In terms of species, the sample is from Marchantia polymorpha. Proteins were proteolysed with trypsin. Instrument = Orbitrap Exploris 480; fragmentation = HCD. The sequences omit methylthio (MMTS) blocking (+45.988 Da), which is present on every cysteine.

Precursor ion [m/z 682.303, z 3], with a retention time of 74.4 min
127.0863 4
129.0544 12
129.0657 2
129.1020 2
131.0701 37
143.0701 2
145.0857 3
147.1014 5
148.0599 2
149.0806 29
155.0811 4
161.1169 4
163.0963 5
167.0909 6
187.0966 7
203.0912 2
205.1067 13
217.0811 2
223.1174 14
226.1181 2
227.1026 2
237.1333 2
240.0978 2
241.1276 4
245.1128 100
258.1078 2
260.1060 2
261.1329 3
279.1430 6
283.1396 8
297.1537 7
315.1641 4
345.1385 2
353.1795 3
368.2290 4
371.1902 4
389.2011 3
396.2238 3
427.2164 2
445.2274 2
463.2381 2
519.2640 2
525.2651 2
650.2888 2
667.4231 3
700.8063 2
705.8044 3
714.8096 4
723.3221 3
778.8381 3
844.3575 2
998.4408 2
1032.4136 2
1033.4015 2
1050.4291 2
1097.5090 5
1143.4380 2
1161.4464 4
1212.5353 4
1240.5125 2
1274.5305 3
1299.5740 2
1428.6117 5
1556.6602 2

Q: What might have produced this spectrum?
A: GPQIEDDKDVDSEQMIPE
Match confidence: very high

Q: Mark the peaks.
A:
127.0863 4 a(2)
129.0544 12 none
129.0657 2 none
129.1020 2 none
131.0701 37 none
143.0701 2 none
145.0857 3 none
147.1014 5 none
148.0599 2 y(1)
149.0806 29 none
155.0811 4 b(2)
161.1169 4 none
163.0963 5 none
167.0909 6 none
187.0966 7 none
203.0912 2 none
205.1067 13 none
217.0811 2 internal SE
223.1174 14 none
226.1181 2 internal PQ
227.1026 2 y(2)-H2O
237.1333 2 none
240.0978 2 internal EQ-H2O
241.1276 4 none
245.1128 100 y(2)
258.1078 2 internal EQ
260.1060 2 internal QM
261.1329 3 none
279.1430 6 none
283.1396 8 b(3)
297.1537 7 none
315.1641 4 none
345.1385 2 internal SEQ
353.1795 3 internal QIE-H2O
368.2290 4 a(4)
371.1902 4 internal QIE
389.2011 3 none
396.2238 3 b(4)
427.2164 2 none
445.2274 2 none
463.2381 2 none
519.2640 2 none
525.2651 2 b(5)
650.2888 2 b(12)++
667.4231 3 none
700.8063 2 none
705.8044 3 b(13)-H2O++
714.8096 4 b(13)++
723.3221 3 none
778.8381 3 b(14)++
844.3575 2 b(15)++
998.4408 2 b(9)
1032.4136 2 none
1033.4015 2 none
1050.4291 2 none
1097.5090 5 b(10)
1143.4380 2 none
1161.4464 4 none
1212.5353 4 b(11)
1240.5125 2 none
1274.5305 3 none
1299.5740 2 b(12)
1428.6117 5 b(13)
1556.6602 2 b(14)

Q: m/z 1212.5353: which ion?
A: You are looking at b(11) at m/z 1212.5353, which corresponds to the first 11 residues (GPQIEDDKDVD), charge 1+.

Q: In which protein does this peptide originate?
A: T-complex protein 1 subunit gamma (Mp_7g14360, A0AAF6BZI4), residues 539 to 556 (shared; other genes: 1).

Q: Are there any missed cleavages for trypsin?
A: 1, after K8.